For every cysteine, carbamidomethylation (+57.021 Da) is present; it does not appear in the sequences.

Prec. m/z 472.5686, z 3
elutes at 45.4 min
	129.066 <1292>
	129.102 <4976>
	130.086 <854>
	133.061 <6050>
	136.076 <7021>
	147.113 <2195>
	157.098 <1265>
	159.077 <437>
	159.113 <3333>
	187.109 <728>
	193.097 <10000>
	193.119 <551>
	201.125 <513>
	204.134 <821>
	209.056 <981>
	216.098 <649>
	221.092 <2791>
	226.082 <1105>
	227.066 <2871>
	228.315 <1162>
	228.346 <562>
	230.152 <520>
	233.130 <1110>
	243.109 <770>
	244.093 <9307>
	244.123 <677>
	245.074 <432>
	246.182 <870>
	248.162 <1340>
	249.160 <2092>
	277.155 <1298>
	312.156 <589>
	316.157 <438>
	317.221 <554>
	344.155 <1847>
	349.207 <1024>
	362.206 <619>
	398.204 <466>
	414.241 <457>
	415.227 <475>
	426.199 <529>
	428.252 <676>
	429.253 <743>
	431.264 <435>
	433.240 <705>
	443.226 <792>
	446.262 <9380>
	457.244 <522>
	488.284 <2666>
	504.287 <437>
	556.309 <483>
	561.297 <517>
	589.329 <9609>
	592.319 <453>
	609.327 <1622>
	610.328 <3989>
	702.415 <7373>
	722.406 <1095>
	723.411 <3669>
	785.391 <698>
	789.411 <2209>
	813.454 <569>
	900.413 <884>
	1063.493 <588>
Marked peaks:
| m/z | ion |
|---|---|
| 129.102 | a(2) |
| 136.076 | imm Y |
| 157.098 | b(2) |
| 504.287 | y(4) |
| 785.391 | y(7) |
| 900.413 | y(8) |
| 1063.493 | y(9) |
Assignment: VGVPYDSGHLSER - fairly confident
Formula: C61H94N18O21
Precursor mass error: -0.1 ppm
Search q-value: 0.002
Protein: Cell division protein FtsA (ftsA, A0AAX2J3D2)
Residues: 349-361
Organism: Kingella kingae
Probably co-isolated: DQITGNAVK, 2+, precursor 473.25. Ions: y(1) 147.113, b(2) 244.093, y(2) 246.182, y(3) 317.221, y(4) 431.264, y(5) 488.284, y(6) 589.329, y(7) 702.415

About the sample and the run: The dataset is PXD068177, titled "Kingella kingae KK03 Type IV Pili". Derived from Kingella kingae PYKK081. Recorded for this sample: strain: KK03; genotype: wild type; material: purified type IV pili; medium: chocolate agar. Proteins were cut into peptides with trypsin. Instrument for these spectra: Orbitrap Exploris 480.